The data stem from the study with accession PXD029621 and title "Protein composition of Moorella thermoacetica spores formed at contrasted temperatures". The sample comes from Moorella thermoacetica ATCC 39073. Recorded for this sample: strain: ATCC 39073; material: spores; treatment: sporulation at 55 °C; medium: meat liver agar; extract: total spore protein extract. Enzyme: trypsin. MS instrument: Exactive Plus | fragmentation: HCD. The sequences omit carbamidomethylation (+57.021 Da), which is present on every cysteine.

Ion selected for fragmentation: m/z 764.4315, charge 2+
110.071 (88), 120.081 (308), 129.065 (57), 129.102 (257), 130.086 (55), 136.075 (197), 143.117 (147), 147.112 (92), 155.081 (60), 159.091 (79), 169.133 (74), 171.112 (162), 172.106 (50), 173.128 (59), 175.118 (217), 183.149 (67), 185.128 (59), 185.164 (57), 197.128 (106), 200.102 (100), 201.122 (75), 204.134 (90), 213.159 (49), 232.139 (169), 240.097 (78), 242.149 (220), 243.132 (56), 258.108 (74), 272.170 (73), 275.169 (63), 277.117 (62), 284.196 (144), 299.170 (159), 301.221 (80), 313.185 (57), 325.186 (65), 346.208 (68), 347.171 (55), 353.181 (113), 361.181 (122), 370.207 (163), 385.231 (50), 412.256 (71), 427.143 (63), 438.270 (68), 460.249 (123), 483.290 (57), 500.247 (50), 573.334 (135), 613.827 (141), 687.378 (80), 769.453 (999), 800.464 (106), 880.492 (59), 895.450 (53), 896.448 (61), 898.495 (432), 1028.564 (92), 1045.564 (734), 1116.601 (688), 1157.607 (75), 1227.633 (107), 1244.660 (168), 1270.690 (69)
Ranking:
#1 LGIQAFEPVLVEGR: firm, 99%
Calculated mass: 1526.8457 Da
Intensity explained: 70%
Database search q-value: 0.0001
Measured neutral mass: 1526.848 Da
Order not fixed by the main ion series: L1-G2, P8-V9
Interpreted peaks: y7 (769.453) | y9 (1045.564) | y10 (1116.601) | y8 (898.495) | imm. F (120.081) | internal-IQ (242.149) | y1 (175.118) | y2 (232.139) | y11 (1244.660) | internal-GIQA (370.207) | b2 (171.112) | internal-GIQ (299.170) | a2 (143.117) | b3 (284.196) | y11-H2O++ (613.827) | y5 (573.334) | y4 (460.249) | y3 (361.181) | y11-NH3 (1227.633) | internal-PV (197.128) | internal-QA (200.102) | internal-PV-CO (169.133) | b4 (412.256) | internal-FE (277.117) | y8-H2O (880.492) | internal-VL-CO (185.164) | b5 (483.290) | internal-IQA (313.185) | internal-QAF (347.171) | internal-QA-CO (172.106) | y7++ (385.231) | internal-VL (213.159)